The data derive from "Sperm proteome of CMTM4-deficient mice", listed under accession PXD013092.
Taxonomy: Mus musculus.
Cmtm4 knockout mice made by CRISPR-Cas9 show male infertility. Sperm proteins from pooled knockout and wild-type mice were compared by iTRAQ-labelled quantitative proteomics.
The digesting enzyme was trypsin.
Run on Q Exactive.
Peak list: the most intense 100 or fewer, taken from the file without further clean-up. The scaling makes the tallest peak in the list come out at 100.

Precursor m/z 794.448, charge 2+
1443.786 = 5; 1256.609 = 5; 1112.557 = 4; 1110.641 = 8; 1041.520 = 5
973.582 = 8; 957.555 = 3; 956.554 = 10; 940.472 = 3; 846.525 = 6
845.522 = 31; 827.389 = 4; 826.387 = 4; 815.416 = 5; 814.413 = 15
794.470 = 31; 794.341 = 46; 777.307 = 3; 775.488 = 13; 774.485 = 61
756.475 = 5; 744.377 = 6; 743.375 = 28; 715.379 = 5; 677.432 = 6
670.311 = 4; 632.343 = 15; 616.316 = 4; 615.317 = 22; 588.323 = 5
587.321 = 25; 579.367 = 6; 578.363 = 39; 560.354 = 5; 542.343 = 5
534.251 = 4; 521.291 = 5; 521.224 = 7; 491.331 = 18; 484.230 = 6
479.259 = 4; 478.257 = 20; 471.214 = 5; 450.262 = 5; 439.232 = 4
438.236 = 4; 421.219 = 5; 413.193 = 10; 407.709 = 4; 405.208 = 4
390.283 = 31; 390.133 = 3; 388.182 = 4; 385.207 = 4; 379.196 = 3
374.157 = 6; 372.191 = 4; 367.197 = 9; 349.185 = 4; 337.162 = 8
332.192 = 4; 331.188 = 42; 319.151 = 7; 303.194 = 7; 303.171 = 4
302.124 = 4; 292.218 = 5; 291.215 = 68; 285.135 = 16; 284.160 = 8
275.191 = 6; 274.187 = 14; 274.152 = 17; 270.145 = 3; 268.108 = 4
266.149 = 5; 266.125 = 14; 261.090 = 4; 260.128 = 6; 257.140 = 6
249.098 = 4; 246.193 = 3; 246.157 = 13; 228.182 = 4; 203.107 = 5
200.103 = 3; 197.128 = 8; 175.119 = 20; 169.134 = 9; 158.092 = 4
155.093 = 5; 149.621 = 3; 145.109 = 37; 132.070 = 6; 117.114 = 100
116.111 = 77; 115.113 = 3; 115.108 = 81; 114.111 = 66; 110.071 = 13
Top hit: (itraq4)-WFHQAPVSTVK(itraq4)
Estimated confidence: very strong
Chemical formula: C70[13C]6H114N18[15N]2O17
Bonds covered: 10 of 10
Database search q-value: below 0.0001
Source protein: Epididymal secretory glutathione peroxidase (Gpx5, P21765)
Protein's organism: Mus musculus
Residues whose order the peaks leave open: none
Assigned peaks: reporter 117.114, reporter 115.108, reporter 116.111, y1 291.215, reporter 114.111, y6 774.485, b1 331.188, y4 578.363, whole tag 145.109, y7 845.522, y2 390.283, b4 743.375, a3 587.321, b3 615.317, b2 478.257, y3 491.331, FH internal 285.135, b5 814.413, HQ internal 266.125, y1-NH3 274.187, y6 isotope 775.488, immonium H 110.071, FHQ internal 413.193, y8-NH3 956.554, PV-CO internal 169.134, y9 1110.641, PVS internal 284.160, HQA internal 337.162, y8 973.582, PV internal 197.128, a1 303.194, y4 isotope 579.367, FHQA internal 484.230, b4 isotope 744.377, y7 isotope 846.525, y1-NH3 isotope 275.191, FH-CO internal 257.140, y5 677.432, y6-H2O 756.475, y4-H2O 560.354, a3 isotope 588.323, y1 isotope 292.218, b5 isotope 815.416, PVS-H2O internal 266.149, a4 715.379, a2 450.262, b1 isotope 332.192, PVST internal 385.207, b5++ 407.709, b3 isotope 616.316, b2 isotope 479.259, QA internal 200.103, reporter 115.113, y8-NH3 isotope 957.555